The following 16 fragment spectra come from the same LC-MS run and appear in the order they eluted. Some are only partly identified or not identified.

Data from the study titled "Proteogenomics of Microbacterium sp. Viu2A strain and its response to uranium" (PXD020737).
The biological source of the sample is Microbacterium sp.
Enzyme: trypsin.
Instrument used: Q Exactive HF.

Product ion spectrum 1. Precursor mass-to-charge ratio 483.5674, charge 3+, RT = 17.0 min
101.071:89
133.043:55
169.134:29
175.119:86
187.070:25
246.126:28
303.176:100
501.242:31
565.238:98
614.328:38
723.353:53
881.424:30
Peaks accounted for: 175.119: y(1) +R | 303.176: y(2) +Q | 723.353: y(6) | 881.424: y(8) +SA | 187.070: b(2) +AD | 101.071: imm. Q
Best candidate: ADQGPVSAPHADQR
Estimated confidence: 90%
Runners-up: n/a
Precursor mass error: -0.0 ppm

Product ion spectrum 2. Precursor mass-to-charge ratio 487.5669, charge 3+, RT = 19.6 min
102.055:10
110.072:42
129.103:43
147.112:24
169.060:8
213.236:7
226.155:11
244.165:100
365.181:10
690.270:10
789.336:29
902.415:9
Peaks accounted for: 147.112: y(1) +K | 244.165: y(2) +P | 129.103: y(1)-H2O | 226.155: y(2)-H2O | 169.060: b(2)-H2O | 102.055: a(1)
Best candidate: EGEIVRDDSTDPK
Estimated confidence: 60%
Runners-up: another sequence or form, probability 40%

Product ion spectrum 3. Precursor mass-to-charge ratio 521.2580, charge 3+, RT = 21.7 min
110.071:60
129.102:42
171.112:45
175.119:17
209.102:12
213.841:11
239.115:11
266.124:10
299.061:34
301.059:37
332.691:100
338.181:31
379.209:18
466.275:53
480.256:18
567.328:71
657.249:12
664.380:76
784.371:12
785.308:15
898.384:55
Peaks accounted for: 175.119: y(1) +R | 338.181: y(2) +Y | 466.275: y(3) +K | 567.328: y(4) +T | 664.380: y(5) +P | 332.691: y(5) 2+ | 171.112: b(2) +LG | 379.209: b(4) +AH | 480.256: b(5) +T | 898.384: b(9) | 209.102: internal AH | 239.115: internal HT | 266.124: internal GAH | 110.071: imm. H
Best candidate: LGAHTTSDDPTKYR
Estimated confidence: 99%
Runners-up: n/a
Precursor mass error: -0.7 ppm

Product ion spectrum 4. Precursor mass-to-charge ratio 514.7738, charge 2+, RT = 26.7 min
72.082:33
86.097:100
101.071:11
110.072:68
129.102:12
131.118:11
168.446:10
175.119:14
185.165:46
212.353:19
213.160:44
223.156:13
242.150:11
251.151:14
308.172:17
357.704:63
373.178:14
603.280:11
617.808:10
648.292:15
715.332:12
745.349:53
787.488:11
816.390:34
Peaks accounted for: 175.119: y(1) +R | 648.292: y(6) | 745.349: y(7) +P | 373.178: y(7) 2+ | 816.390: y(8) +A | 213.160: b(2) +IV | 185.165: a(2) | 72.082: imm. V | 86.097: imm. L/I
Best candidate: IVAPGEDATR
Estimated confidence: 90%
Runners-up: n/a
Precursor mass error: +3.1 ppm

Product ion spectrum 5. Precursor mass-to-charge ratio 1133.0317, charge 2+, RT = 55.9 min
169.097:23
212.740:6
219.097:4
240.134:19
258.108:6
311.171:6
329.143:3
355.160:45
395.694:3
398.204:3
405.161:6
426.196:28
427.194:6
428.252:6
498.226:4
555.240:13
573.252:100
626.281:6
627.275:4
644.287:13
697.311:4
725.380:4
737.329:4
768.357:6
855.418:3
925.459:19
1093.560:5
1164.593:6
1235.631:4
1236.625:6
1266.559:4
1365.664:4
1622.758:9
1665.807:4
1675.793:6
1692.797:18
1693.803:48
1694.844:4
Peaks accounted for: 219.097: y(2) +AE | 405.161: y(4) +AD | 573.252: y(6) +PA | 644.287: y(7) +A | 428.252: b(4) | 725.380: b(7) +PAE | 925.459: b(9) +EA | 1093.560: b(11) +PA | 1164.593: b(12) +A | 1235.631: b(13) +A | 1692.797: b(18) | 555.240: y(6)-H2O | 626.281: y(7)-H2O | 697.311: y(8)-H2O | 1675.793: b(18)-NH3 | 169.097: internal AP | 240.134: internal APA | 258.108: internal ADA | 311.171: internal APAA | 329.143: internal ADAA | 355.160: internal DAAP | 426.196: internal PAADA | 1236.625: b(13) M+1
Best candidate: KVEAPAEEAPAAAEADAAPAADAE
Estimated confidence: 90%
Runners-up: n/a
Precursor mass error: +1.9 ppm

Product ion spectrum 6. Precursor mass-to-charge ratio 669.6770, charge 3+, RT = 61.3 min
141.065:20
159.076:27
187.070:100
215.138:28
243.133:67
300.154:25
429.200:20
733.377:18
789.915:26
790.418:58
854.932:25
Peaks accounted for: 733.377: y(12) 2+ | 789.915: y(13) 2+ +I | 187.070: b(2) +GE | 300.154: b(3) +L | 429.200: b(4) +E | 159.076: a(2) | 215.138: internal IT | 243.133: internal EL
Best candidate: GELEITDVNREYLDRGK
Estimated confidence: 90%
Runners-up: n/a
Precursor mass error: +1.1 ppm

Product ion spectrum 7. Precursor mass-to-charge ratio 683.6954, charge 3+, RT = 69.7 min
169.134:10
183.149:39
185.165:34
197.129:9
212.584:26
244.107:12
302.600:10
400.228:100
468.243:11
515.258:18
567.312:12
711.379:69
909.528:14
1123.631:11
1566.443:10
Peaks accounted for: 400.228: y(3) +PQR | 515.258: y(4) +D | 711.379: y(6) +PV | 185.165: a(2) | 169.134: internal VP-CO | 197.129: internal VP | 468.243: internal PIEQ | 567.312: internal PIEQV
Best candidate: LVPIEQVQDGTGTPVDPQR
Estimated confidence: 60%
Runners-up: another sequence or form, probability 40%

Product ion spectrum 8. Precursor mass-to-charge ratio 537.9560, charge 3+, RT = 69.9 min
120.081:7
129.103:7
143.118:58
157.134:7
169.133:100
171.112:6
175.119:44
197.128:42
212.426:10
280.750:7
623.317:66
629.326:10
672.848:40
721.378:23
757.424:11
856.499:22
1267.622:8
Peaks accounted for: 175.119: y(1) +R | 629.326: y(5) | 623.317: y(10) 2+ | 672.848: y(11) 2+ +V | 721.378: y(12) 2+ +P | 171.112: b(2) +GI | 143.118: a(2) | 169.133: internal PV-CO | 197.128: internal PV
Best candidate: GIPVMEVTRPELDR
Estimated confidence: 90%
Runners-up: n/a
Precursor mass error: +0.7 ppm

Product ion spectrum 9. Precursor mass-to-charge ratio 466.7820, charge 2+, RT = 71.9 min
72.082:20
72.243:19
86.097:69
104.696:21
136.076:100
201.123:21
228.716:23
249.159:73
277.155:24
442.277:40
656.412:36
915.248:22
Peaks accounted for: 442.277: y(4) | 656.412: y(6) +LT | 277.155: b(2) +YL | 249.159: a(2) | 86.097: imm. L/I | 136.076: imm. Y
Best candidate: YLLTPLGR
Estimated confidence: 90%
Runners-up: n/a
Precursor mass error: +0.4 ppm

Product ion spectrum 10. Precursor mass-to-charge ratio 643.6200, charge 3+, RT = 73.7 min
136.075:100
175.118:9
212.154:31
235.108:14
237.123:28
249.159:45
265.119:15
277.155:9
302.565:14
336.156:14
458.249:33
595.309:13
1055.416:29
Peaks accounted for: 175.118: y(1) +R | 458.249: y(3) +PW | 595.309: y(4) +H | 1055.416: y(8) | 277.155: b(2) +IY | 249.159: a(2) | 235.108: internal YA | 237.123: internal YT-CO | 265.119: internal YT | 336.156: internal TYA | 136.075: imm. Y
Best candidate: IYTYAYVDDDDHPWR
Estimated confidence: 90%
Runners-up: n/a
Precursor mass error: +0.2 ppm

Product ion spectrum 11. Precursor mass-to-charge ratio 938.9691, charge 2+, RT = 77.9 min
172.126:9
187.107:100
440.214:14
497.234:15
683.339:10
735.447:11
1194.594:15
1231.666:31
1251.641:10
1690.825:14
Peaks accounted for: 187.107: y(2) +PA | 683.339: y(8) | 1194.594: b(12) | 1251.641: b(13) +G | 1690.825: b(18) | 440.214: internal PLGGD
Best candidate: TGADDPKPLEAVGPLGGDPA
Estimated confidence: 60%
Runners-up: another sequence or form, probability 40%

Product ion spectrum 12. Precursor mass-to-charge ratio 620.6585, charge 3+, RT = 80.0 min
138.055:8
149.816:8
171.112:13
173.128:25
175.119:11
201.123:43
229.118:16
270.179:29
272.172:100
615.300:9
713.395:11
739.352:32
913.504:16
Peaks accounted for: 175.119: y(1) +R | 615.300: y(11) 2+ | 739.352: y(13) 2+ +TF | 171.112: b(2) +IG | 270.179: b(3) +V
Best candidate: IGVITFPGSLDDRDAQR
Estimated confidence: 90%
Runners-up: n/a
Precursor mass error: -0.0 ppm

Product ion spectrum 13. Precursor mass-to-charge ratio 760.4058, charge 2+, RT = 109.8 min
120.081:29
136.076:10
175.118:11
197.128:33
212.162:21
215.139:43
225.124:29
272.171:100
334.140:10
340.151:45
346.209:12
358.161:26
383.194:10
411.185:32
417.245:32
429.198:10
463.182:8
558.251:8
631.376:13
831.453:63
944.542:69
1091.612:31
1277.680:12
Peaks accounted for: 346.209: y(3) +QAK | 417.245: y(4) +A | 631.376: y(6) +TL | 831.453: y(8) +AE | 944.542: y(9) +L | 1091.612: y(10) +F | 1277.680: y(12) +DA | 358.161: b(3) +ELD | 429.198: b(4) +A | 225.124: b(2)-H2O | 340.151: b(3)-H2O | 411.185: b(4)-H2O | 558.251: b(5)-H2O | 215.139: a(2) | 334.140: internal DAF | 120.081: imm. F
Best candidate: ELDAFLAETLAQAK
Estimated confidence: 99%
Runners-up: n/a
Precursor mass error: +2.7 ppm

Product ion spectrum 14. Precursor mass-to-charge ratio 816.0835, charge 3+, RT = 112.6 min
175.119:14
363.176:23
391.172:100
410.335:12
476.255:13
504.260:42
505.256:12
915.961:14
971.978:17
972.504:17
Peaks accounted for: 175.119: y(1) +R | 972.504: y(9) | 971.978: y(19) 2+ | 391.172: b(4) | 504.260: b(5) +L | 915.961: b(19) 2+ | 363.176: a(4)
Best candidate: (-17.03)-QAAHLIEEATDAAAVGDLAGLRDR
Estimated confidence: 60%
Runners-up: another sequence or form, probability 40%

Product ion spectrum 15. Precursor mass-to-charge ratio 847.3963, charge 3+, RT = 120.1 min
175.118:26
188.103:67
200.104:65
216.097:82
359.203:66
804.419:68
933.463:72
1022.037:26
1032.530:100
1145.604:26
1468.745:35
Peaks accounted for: 175.118: y(1) +R | 359.203: y(3) +PS | 804.419: y(8) | 933.463: y(9) +E | 1032.530: y(10) +V | 1145.604: y(11) +L | 1468.745: y(14) +GEH | 216.097: b(2) +NT | 188.103: a(2)
Best candidate: NTFTDFVSC(+57.02)GEHLVESGVTTPSR
Estimated confidence: 90%
Runners-up: n/a
Precursor mass error: +0.8 ppm

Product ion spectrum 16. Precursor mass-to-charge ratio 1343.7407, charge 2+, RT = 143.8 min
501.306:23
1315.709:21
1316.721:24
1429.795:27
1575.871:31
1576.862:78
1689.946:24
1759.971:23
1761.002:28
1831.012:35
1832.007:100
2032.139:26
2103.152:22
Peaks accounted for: 501.306: y(4) | 1315.709: y(12) | 1575.871: y(14) +FL | 1759.971: y(16) +AL | 1831.012: y(17) +A | 1316.721: y(12) M+1
Best candidate: SALQNAASIAALFLTTEVVVADKPEK
Estimated confidence: 60%
Runners-up: another sequence or form, probability 40%